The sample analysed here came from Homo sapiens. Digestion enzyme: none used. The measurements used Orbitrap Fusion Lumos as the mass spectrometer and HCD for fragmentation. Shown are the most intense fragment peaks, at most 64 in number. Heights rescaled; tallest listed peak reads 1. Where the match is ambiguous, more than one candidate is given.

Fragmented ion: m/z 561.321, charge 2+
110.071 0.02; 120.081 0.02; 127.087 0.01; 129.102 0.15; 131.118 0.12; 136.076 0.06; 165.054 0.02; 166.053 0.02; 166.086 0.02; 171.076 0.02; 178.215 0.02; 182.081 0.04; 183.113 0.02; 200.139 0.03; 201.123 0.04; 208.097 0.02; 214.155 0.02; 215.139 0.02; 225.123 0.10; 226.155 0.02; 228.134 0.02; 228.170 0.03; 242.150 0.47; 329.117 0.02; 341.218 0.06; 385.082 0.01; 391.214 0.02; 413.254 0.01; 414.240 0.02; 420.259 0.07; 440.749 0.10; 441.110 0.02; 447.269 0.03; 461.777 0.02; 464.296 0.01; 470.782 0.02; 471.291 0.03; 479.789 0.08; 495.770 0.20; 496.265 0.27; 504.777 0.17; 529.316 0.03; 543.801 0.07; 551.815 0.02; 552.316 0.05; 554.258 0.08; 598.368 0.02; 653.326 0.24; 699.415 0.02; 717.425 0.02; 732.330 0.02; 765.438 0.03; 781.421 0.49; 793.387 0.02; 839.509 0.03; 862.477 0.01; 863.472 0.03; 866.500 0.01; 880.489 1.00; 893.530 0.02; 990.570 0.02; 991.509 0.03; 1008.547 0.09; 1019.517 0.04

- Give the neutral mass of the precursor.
  1120.627 Da, calculated as (m/z − 1.00728) × 2.

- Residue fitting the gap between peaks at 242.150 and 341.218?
  Between the peaks lies a gap of 99.068, matching valine (V), for which the residue mass is 99.068.

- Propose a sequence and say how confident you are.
  IQVKVRDTY - 99%

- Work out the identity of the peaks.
  182.081	y1
554.258	y4
653.326	y5
781.421	y6
391.214	y6++
880.489	y7
440.749	y7++
1008.547	y8
504.777	y8++
242.150	b2
341.218	b3
839.509	b7
420.259	b7++
470.782	b8++
862.477	y7-H2O
495.770	y8-H2O++
496.265	y8-NH3++
225.123	b2-NH3
226.155	b4-H2O++
461.777	b8-H2O++
214.155	a2
552.316	precursor-H2O++
200.139	QV-CO internal
228.134	QV internal
228.170	VK internal
136.076	Imm-Y

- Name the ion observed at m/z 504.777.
  m/z 504.777 represents y8++, namely the last 8 residues (QVKVRDTY), charge 2+.

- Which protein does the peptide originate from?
  Transcription elongation factor SPT5 (SUPT5H, O00267), residues 984 to 992.